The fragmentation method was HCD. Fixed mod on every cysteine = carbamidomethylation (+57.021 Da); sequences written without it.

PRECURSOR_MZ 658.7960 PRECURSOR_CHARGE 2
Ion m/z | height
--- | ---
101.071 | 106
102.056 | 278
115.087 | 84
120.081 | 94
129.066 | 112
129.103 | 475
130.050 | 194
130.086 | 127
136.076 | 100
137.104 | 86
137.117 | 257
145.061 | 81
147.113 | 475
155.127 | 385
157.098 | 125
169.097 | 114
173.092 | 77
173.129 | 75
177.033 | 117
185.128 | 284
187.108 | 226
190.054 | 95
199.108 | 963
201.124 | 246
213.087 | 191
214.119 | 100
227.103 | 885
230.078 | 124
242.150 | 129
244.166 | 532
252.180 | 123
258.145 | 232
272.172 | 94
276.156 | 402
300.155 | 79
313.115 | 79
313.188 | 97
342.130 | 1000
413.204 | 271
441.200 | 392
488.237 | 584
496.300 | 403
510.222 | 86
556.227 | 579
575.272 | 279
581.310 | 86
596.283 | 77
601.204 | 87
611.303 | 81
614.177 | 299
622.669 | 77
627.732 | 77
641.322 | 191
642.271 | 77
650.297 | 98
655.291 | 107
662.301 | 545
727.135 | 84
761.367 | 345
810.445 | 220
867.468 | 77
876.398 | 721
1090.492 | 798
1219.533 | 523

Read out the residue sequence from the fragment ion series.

Neutral mass 1315.577 Da (precursor m/z 658.7960, 2+).

y ladder as read from the C-terminus, with water plus a proton (19.018) as the base:
y1 147.113: +128.095 = K
y2 276.156: +129.043 = E
y4 488.237: +212.081 = perhaps D + P (order unknown)
y5 575.272: +87.035 = S
y6 662.301: +87.029 = S
y7 761.367: +99.066 = V
y8 876.398: +115.031 = D
y10 1090.492: +214.094 = perhaps D + V (order unknown)
y11 1219.533: +129.041 = E
Subtracting the last y ion from MH+: 97.05 = P

b series, read from the N-terminus, starting from a proton (1.007):
b2 227.103: +226.096 = perhaps E + P (order unknown)
b3 342.130: +115.027 = D
b4 441.200: +99.070 = V
b5 556.227: +115.027 = D
b6 655.291: +99.064 = V

Result: PEDVDVSS[212.081]EK, incomplete where a mass is shown.

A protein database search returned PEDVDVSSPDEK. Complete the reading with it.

Gap 212.081 -> PD (212.080)
Its calculated mass is 1315.578 Da, and the precursor gives 1315.577.

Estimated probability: 99%
Ion assignments:
342.130: b_3
199.108: a_2
227.103: b_2
1090.492: y_10
876.398: y_8
488.237: y_4
556.227: b_5
662.301: y_6
1219.533: y_11
147.113: y_1
129.103: y_1-H2O
276.156: y_2
441.200: b_4
761.367: y_7
575.272: y_5
102.056: immonium E
413.204: a_4
258.145: y_2-H2O
187.108: int. VS
213.087: int. PD
130.086: y_1-NH3
169.097: int. VS-H2O
655.291: b_6